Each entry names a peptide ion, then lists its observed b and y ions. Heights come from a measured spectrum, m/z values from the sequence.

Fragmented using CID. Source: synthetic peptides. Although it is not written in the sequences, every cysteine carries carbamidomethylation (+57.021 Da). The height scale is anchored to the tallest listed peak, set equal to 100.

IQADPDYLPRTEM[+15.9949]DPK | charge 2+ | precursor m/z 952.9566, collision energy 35
m/z 313.187 (I 1) = b3, m/z 359.193 (I 1) = y3, m/z 428.214 (I 7) = b4, m/z 495.240 (I 1) = y8++, m/z 506.228 (I 2) = y4, m/z 525.267 (I 1) = b5, m/z 585.301 (I 1) = b10++, m/z 633.313 (I 7) = y10++, m/z 635.271 (I 1) = y5, m/z 640.294 (I 5) = b6
m/z 700.346 (I 1) = b12++, m/z 736.318 (I 2) = y6, m/z 739.353 (I 100) = y12++, m/z 796.867 (I 4) = y13++, m/z 803.357 (I 5) = b7, m/z 831.377 (I 7) = b14++, m/z 832.385 (I 4) = y14++, m/z 879.904 (I 3) = b15++, m/z 892.419 (I 1) = y7, m/z 896.415 (I 2) = y15++
m/z 916.441 (I 8) = b8, m/z 989.472 (I 12) = y8, m/z 1013.494 (I 1) = b9, m/z 1102.556 (I 3) = y9, m/z 1169.595 (I 1) = b10, m/z 1265.620 (I 12) = y10, m/z 1270.643 (I 1) = b11, m/z 1380.646 (I 1) = y11, m/z 1399.685 (I 3) = b12, m/z 1477.699 (I 13) = y12
m/z 1546.721 (I 1) = b13, m/z 1592.726 (I 1) = y13, m/z 1661.748 (I 79) = b14, m/z 1663.763 (I 6) = y14, m/z 1758.800 (I 1) = b15

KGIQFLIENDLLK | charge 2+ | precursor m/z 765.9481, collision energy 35
m/z 260.197 (I 15) = y2, m/z 299.208 (I 13) = b3, m/z 344.213 (I 2) = b6++, m/z 366.200 (I 1) = y6++, m/z 373.281 (I 33) = y3, m/z 400.755 (I 1) = b7++, m/z 427.266 (I 11) = b4, m/z 465.276 (I 1) = b8++, m/z 479.284 (I 1) = y8++, m/z 488.308 (I 9) = y4
m/z 522.298 (I 2) = b9++, m/z 552.819 (I 1) = y9++, m/z 574.335 (I 22) = b5, m/z 579.811 (I 29) = b10++, m/z 602.351 (I 49) = y5, m/z 616.848 (I 1) = y10++, m/z 636.353 (I 9) = b11++, m/z 673.390 (I 2) = y11++, m/z 687.419 (I 54) = b6, m/z 692.895 (I 5) = b12++
m/z 701.901 (I 2) = y12++, m/z 731.393 (I 80) = y6, m/z 800.503 (I 71) = b7, m/z 844.477 (I 97) = y7, m/z 929.545 (I 42) = b8, m/z 957.562 (I 86) = y8, m/z 1043.588 (I 10) = b9, m/z 1104.630 (I 97) = y9, m/z 1158.615 (I 100) = b10, m/z 1232.688 (I 35) = y10
m/z 1271.699 (I 75) = b11, m/z 1345.773 (I 11) = y11, m/z 1384.783 (I 70) = b12, m/z 1402.794 (I 63) = y12

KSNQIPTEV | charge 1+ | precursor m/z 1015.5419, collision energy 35
m/z 330.177 (I 4) = b3, m/z 348.177 (I 1) = y3, m/z 445.229 (I 17) = y4, m/z 458.236 (I 4) = b4, m/z 558.313 (I 4) = y5, m/z 571.320 (I 100) = b5, m/z 668.373 (I 4) = b6, m/z 686.372 (I 1) = y6, m/z 769.420 (I 6) = b7, m/z 800.415 (I 1) = y7
m/z 887.447 (I 1) = y8, m/z 898.463 (I 41) = b8

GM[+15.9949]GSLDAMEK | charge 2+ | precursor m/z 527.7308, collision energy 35
m/z 205.064 (I 17) = b2, m/z 262.086 (I 3) = b3, m/z 276.155 (I 8) = y2, m/z 297.134 (I 1) = y5++, m/z 349.118 (I 6) = b4, m/z 397.192 (I 1) = y7++, m/z 407.196 (I 9) = y3, m/z 425.702 (I 1) = y8++, m/z 462.202 (I 8) = b5, m/z 478.233 (I 100) = y4
m/z 499.220 (I 12) = y9++, m/z 577.229 (I 5) = b6, m/z 593.260 (I 32) = y5, m/z 648.266 (I 3) = b7, m/z 706.344 (I 20) = y6, m/z 779.306 (I 7) = b8, m/z 793.376 (I 12) = y7, m/z 850.398 (I 98) = y8, m/z 908.349 (I 7) = b9

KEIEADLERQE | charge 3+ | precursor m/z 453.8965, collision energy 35
m/z 148.060 (I 7) = y1, m/z 250.639 (I 1) = b4++, m/z 258.145 (I 5) = b2, m/z 276.119 (I 4) = y2, m/z 281.135 (I 8) = y4++, m/z 286.158 (I 4) = b5++, m/z 337.677 (I 44) = y5++, m/z 343.671 (I 20) = b6++, m/z 371.229 (I 12) = b3, m/z 395.190 (I 14) = y6++
m/z 400.213 (I 48) = b7++, m/z 430.709 (I 5) = y7++, m/z 432.220 (I 79) = y3, m/z 464.735 (I 21) = b8++, m/z 495.230 (I 2) = y8++, m/z 500.271 (I 24) = b4, m/z 542.785 (I 37) = b9++, m/z 551.772 (I 1) = y9++, m/z 561.263 (I 100) = y4, m/z 571.309 (I 21) = b5
m/z 606.815 (I 80) = b10++, m/z 616.294 (I 3) = y10++, m/z 674.347 (I 12) = y5, m/z 686.336 (I 100) = b6, m/z 789.374 (I 2) = y6, m/z 799.420 (I 15) = b7, m/z 860.411 (I 1) = y7, m/z 928.462 (I 1) = b8, m/z 1084.563 (I 1) = b9

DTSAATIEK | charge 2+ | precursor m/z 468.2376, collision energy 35
m/z 147.113 (I 15) = y1, m/z 217.082 (I 34) = b2, m/z 276.155 (I 7) = y2, m/z 281.166 (I 3) = y5++, m/z 304.114 (I 8) = b3, m/z 360.200 (I 9) = y7++, m/z 375.151 (I 34) = b4, m/z 389.239 (I 8) = y3, m/z 410.724 (I 21) = y8++, m/z 446.188 (I 74) = b5
m/z 490.287 (I 24) = y4, m/z 547.236 (I 19) = b6, m/z 561.324 (I 100) = y5, m/z 632.361 (I 31) = y6, m/z 660.320 (I 13) = b7, m/z 719.393 (I 93) = y7, m/z 789.362 (I 20) = b8

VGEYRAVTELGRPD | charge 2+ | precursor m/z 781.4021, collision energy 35
m/z 231.098 (I 3) = y2, m/z 286.140 (I 1) = b3, m/z 387.199 (I 1) = y3, m/z 388.208 (I 1) = b7++, m/z 444.220 (I 3) = y4, m/z 449.203 (I 1) = b4, m/z 479.254 (I 1) = y9++, m/z 503.254 (I 1) = b9++, m/z 557.304 (I 24) = y5, m/z 588.306 (I 2) = b11++
m/z 605.304 (I 6) = b5, m/z 638.836 (I 100) = y11++, m/z 666.357 (I 63) = b12++, m/z 676.341 (I 2) = b6, m/z 686.347 (I 4) = y6, m/z 703.357 (I 2) = y12++, m/z 714.883 (I 7) = b13++, m/z 731.868 (I 1) = y13++, m/z 775.410 (I 1) = b7, m/z 787.394 (I 5) = y7
m/z 876.457 (I 3) = b8, m/z 886.463 (I 6) = y8, m/z 957.500 (I 17) = y9, m/z 1005.500 (I 24) = b9, m/z 1113.601 (I 1) = y10, m/z 1118.584 (I 6) = b10, m/z 1175.605 (I 5) = b11, m/z 1331.707 (I 1) = b12, m/z 1405.707 (I 1) = y12, m/z 1428.759 (I 1) = b13

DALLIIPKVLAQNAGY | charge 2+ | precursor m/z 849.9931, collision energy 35
m/z 239.103 (I 1) = y2, m/z 300.155 (I 10) = b3, m/z 310.140 (I 3) = y3, m/z 413.239 (I 18) = b4, m/z 424.183 (I 10) = y4, m/z 482.267 (I 2) = y9++, m/z 482.315 (I 2) = b9++, m/z 526.324 (I 31) = b5, m/z 530.793 (I 1) = y10++, m/z 552.241 (I 10) = y5
m/z 574.376 (I 2) = b11++, m/z 587.335 (I 2) = y11++, m/z 623.278 (I 25) = y6, m/z 638.405 (I 6) = b12++, m/z 639.408 (I 39) = b6, m/z 695.427 (I 17) = b13++, m/z 700.419 (I 4) = y13++, m/z 730.945 (I 100) = b14++, m/z 736.362 (I 16) = y7, m/z 736.460 (I 16) = b7
m/z 759.456 (I 46) = b15++, m/z 792.480 (I 6) = y15++, m/z 835.431 (I 5) = y8, m/z 864.555 (I 2) = b8, m/z 963.526 (I 15) = y9, m/z 963.624 (I 15) = b9, m/z 1060.579 (I 74) = y10, m/z 1076.708 (I 38) = b10, m/z 1147.745 (I 15) = b11, m/z 1173.663 (I 30) = y11
m/z 1275.803 (I 19) = b12, m/z 1286.747 (I 10) = y12, m/z 1389.846 (I 8) = b13, m/z 1399.831 (I 1) = y13, m/z 1460.884 (I 1) = b14, m/z 1517.905 (I 1) = b15, m/z 1583.952 (I 1) = y15

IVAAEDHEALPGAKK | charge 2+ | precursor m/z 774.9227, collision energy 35
m/z 275.208 (I 5) = y2, m/z 284.197 (I 8) = b3, m/z 346.245 (I 2) = y3, m/z 355.234 (I 9) = b4, m/z 403.266 (I 7) = y4, m/z 407.245 (I 1) = y8++, m/z 433.206 (I 2) = b8++, m/z 475.775 (I 2) = y9++, m/z 484.277 (I 4) = b5, m/z 500.319 (I 75) = y5
m/z 525.267 (I 1) = b10++, m/z 533.288 (I 1) = y10++, m/z 599.304 (I 11) = b6, m/z 602.304 (I 6) = b12++, m/z 613.403 (I 16) = y6, m/z 633.328 (I 11) = y12++, m/z 637.822 (I 5) = b13++, m/z 668.846 (I 39) = y13++, m/z 684.440 (I 21) = y7, m/z 718.381 (I 9) = y14++
m/z 736.362 (I 11) = b7, m/z 813.483 (I 13) = y8, m/z 865.405 (I 13) = b8, m/z 936.442 (I 20) = b9, m/z 950.542 (I 31) = y9, m/z 1049.526 (I 100) = b10, m/z 1065.569 (I 15) = y10, m/z 1146.579 (I 2) = b11, m/z 1194.611 (I 11) = y11, m/z 1203.600 (I 3) = b12
m/z 1265.648 (I 2) = y12, m/z 1274.638 (I 12) = b13, m/z 1336.686 (I 9) = y13, m/z 1402.733 (I 4) = b14

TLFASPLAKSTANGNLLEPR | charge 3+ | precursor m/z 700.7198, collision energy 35
m/z 201.111 (I 1) = y3++, m/z 215.139 (I 7) = b2, m/z 272.172 (I 13) = y2, m/z 314.195 (I 2) = y5++, m/z 362.207 (I 6) = b3, m/z 371.216 (I 2) = y6++, m/z 401.214 (I 44) = y3, m/z 433.245 (I 5) = b4, m/z 465.276 (I 2) = b9++, m/z 492.267 (I 10) = y9++
m/z 514.298 (I 14) = y4, m/z 520.277 (I 8) = b5, m/z 542.791 (I 2) = y10++, m/z 559.316 (I 4) = b11++, m/z 586.307 (I 8) = y11++, m/z 617.329 (I 3) = b6, m/z 627.382 (I 8) = y5, m/z 650.354 (I 5) = y12++, m/z 651.856 (I 6) = b13++, m/z 680.367 (I 8) = b14++
m/z 685.873 (I 7) = y13++, m/z 730.413 (I 2) = b7, m/z 737.388 (I 6) = b15++, m/z 741.425 (I 2) = y6, m/z 742.415 (I 2) = y14++, m/z 790.941 (I 16) = y15++, m/z 793.930 (I 19) = b16++, m/z 798.447 (I 6) = y7, m/z 801.451 (I 4) = b8, m/z 834.457 (I 28) = y16++
m/z 850.473 (I 27) = b17++, m/z 869.976 (I 35) = y17++, m/z 912.490 (I 13) = y8, m/z 914.994 (I 21) = b18++, m/z 929.545 (I 6) = b9, m/z 943.510 (I 100) = y18++, m/z 963.520 (I 3) = b19++, m/z 983.527 (I 2) = y9, m/z 1016.578 (I 1) = b10, m/z 1084.575 (I 1) = y10
m/z 1117.625 (I 1) = b11, m/z 1171.607 (I 1) = y11, m/z 1188.662 (I 2) = b12, m/z 1359.727 (I 1) = b14, m/z 1473.770 (I 1) = b15

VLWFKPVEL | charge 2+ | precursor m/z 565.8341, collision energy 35
m/z 213.160 (I 20) = b2, m/z 261.145 (I 4) = y2, m/z 293.184 (I 1) = y5++, m/z 360.213 (I 1) = y3, m/z 399.239 (I 15) = b3, m/z 457.266 (I 8) = y4, m/z 459.758 (I 100) = y7++, m/z 500.287 (I 32) = b8++, m/z 516.300 (I 5) = y8++, m/z 546.307 (I 13) = b4
m/z 585.361 (I 20) = y5, m/z 674.402 (I 3) = b5, m/z 732.429 (I 38) = y6, m/z 771.455 (I 1) = b6, m/z 870.524 (I 16) = b7, m/z 918.508 (I 86) = y7, m/z 999.566 (I 14) = b8, m/z 1031.592 (I 1) = y8

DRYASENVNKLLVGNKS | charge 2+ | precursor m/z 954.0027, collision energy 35
m/z 272.135 (I 1) = b2, m/z 348.188 (I 1) = y3, m/z 405.209 (I 7) = y4, m/z 435.199 (I 1) = b3, m/z 468.215 (I 1) = b8++, m/z 504.278 (I 8) = y5, m/z 506.236 (I 3) = b4, m/z 525.236 (I 1) = b9++, m/z 536.330 (I 1) = y10++, m/z 589.283 (I 1) = b10++
m/z 593.268 (I 2) = b5, m/z 593.351 (I 2) = y11++, m/z 617.362 (I 10) = y6, m/z 645.826 (I 3) = b11++, m/z 701.388 (I 1) = y13++, m/z 702.367 (I 3) = b12++, m/z 722.310 (I 14) = b6, m/z 730.446 (I 10) = y7, m/z 751.902 (I 4) = b13++, m/z 780.412 (I 3) = b14++
m/z 818.439 (I 1) = y15++, m/z 836.353 (I 8) = b7, m/z 837.434 (I 12) = b15++, m/z 858.541 (I 4) = y8, m/z 896.489 (I 72) = y16++, m/z 901.481 (I 100) = b16++, m/z 935.422 (I 19) = b8, m/z 972.584 (I 4) = y9, m/z 1049.465 (I 13) = b9, m/z 1071.652 (I 2) = y10
m/z 1177.560 (I 21) = b10, m/z 1185.695 (I 6) = y11, m/z 1290.644 (I 21) = b11, m/z 1314.738 (I 1) = y12, m/z 1401.770 (I 1) = y13, m/z 1403.728 (I 21) = b12, m/z 1472.807 (I 1) = y14, m/z 1502.796 (I 27) = b13, m/z 1559.818 (I 5) = b14, m/z 1635.870 (I 2) = y15
m/z 1673.861 (I 1) = b15